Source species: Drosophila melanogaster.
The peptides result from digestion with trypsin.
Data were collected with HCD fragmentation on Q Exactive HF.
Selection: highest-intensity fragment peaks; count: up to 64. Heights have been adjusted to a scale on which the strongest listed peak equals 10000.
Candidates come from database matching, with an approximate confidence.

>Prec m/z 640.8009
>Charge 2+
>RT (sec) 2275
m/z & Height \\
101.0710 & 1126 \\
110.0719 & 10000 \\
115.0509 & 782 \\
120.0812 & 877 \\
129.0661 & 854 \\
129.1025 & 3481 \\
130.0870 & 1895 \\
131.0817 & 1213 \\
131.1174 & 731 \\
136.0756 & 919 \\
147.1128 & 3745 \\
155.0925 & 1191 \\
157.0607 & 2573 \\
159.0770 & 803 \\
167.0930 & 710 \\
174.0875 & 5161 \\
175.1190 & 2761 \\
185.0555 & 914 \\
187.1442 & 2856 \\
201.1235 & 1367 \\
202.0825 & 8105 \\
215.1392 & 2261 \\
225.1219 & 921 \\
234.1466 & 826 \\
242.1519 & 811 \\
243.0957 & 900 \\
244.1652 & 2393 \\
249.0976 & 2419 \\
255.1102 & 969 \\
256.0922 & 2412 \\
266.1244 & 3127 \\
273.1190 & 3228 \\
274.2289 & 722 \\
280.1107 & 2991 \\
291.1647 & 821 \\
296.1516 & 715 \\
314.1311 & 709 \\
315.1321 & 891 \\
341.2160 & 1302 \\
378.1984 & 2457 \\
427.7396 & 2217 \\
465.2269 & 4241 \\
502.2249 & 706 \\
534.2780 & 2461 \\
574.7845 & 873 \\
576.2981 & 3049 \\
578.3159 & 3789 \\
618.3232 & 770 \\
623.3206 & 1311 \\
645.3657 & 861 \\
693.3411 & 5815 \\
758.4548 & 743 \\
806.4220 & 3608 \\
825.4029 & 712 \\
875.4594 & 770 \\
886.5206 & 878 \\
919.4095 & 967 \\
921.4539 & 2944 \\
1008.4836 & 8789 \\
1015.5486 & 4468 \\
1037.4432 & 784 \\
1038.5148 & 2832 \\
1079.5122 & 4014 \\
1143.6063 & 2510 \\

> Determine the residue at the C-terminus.
K = lysine.

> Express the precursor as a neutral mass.
Neutral mass: 1279.587 Da; formula: (m/z − 1.00728) × 2.

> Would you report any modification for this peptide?
Nope.

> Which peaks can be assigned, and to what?
129.1025 y1-H2O | 130.0870 y1-NH3 | 131.0817 int(SA-CO) | 147.1128 y1 | 159.0770 int(SA) | 174.0875 a2 | 185.0555 b2-NH3 | 201.1235 int(LS) | 202.0825 b2 | 234.1466 y2 | 255.1102 b3-H2O | 256.0922 b3-NH3 | 273.1190 b3 | 291.1647 y3 | 378.1984 y4 | 465.2269 y5 | 578.3159 y6 | 693.3411 y7 | 806.4220 y8 | 921.4539 y9 | 1008.4836 y10 | 1079.5122 y11

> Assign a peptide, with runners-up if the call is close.
NSASDLDLSSGSK
Confidence in the match: 99%